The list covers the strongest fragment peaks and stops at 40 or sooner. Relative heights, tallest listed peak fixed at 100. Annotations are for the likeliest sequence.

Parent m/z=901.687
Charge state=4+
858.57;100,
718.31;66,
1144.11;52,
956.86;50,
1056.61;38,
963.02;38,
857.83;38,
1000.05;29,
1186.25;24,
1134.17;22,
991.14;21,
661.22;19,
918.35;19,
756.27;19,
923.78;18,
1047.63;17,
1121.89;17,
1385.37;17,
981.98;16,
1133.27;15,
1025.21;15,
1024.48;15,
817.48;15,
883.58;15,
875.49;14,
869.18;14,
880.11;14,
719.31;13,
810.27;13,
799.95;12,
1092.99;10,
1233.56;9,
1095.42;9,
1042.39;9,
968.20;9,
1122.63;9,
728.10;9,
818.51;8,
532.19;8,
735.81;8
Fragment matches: none
Interpretation: unknown
Observed mass: 3602.719 Da

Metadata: organism=Homo sapiens. Sample details: strain: 293T; material: cell lysate; extract: streptavidin affinity purification. Peptides were produced with trypsin as the protease. These spectra were measured on LTQ Orbitrap Velos. MS2 resolution: low (0.5 m/z tolerance).